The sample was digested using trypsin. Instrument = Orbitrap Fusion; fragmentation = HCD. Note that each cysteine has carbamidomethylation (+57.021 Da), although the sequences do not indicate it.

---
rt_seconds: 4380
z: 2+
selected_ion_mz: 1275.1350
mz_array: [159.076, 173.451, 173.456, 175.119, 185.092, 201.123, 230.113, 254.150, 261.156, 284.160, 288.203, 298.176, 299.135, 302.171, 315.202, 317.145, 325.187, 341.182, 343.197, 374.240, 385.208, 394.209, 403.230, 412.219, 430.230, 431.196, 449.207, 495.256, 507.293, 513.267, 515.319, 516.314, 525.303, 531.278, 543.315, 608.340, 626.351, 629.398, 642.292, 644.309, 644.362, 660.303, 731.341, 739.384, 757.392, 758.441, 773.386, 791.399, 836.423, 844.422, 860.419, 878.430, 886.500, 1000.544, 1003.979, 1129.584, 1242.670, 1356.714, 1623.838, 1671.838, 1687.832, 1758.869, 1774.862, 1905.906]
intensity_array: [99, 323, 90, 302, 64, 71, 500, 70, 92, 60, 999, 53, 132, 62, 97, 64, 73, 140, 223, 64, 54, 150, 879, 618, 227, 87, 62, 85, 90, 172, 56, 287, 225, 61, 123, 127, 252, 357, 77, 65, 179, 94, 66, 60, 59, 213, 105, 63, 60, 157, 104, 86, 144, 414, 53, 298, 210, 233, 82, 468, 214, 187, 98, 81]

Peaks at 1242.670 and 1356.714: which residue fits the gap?
Subtraction gives 114.044, which matches the residue mass of asparagine (N) (114.043).

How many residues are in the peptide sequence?
It contains 23 residues.

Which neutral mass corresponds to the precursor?
The neutral mass is 2548.255 Da, from (m/z − 1.00728) × 2.

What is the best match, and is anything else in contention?
SAALSLTM[+15.9949]SPSMNLENQELIDLR 99%

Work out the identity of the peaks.
* 288.20 = y2
* 403.23 = y3
* 412.22 = b5-H2O
* 230.11 = b3
* 1671.84 = y14
* 1000.54 = y8
* 629.40 = y5
* 175.12 = y1
* 1129.58 = y9
* 516.31 = y4
* 626.35 = b7-H2O
* 1356.71 = y11
* 430.23 = b5
* 525.30 = b6-H2O
* 343.20 = b4
* 758.44 = y6
* 1242.67 = y10
* 1758.87 = y15
* 644.36 = b7
* 886.50 = y7
* 543.32 = b6
* 773.39 = b8-H2O
* 860.42 = b9-H2O
* 159.08 = b2
* 315.20 = a4
* 878.43 = b9
* 1905.91 = y16
* 325.19 = b4-H2O
* 201.12 = LS internal
* 185.09 = SP internal
* 791.40 = b8
* 449.21 = SLTM[+15.9949] internal
* 302.17 = SLT internal
* 836.42 = y14²⁺
* 284.16 = SLT-H2O internal
* 515.32 = a6
* 1003.98 = y17²⁺

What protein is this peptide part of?
Large ribosomal subunit protein uL1 (rplA, A0A2D3W4J8, Sulfurospirillum cavolei), residues 212 to 234 (not unique: other genes encoding it, 1).

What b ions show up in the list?
b2, b3, b4, b5, b6, b7, b8 and b9.

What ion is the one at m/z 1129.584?
The m/z 1129.584 peak is y9, meaning the last 9 residues (ENQELIDLR), charge 1+.

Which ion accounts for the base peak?
The peak at m/z 288.203 belongs to y2, i.e. the last 2 residues (LR), charge 1+.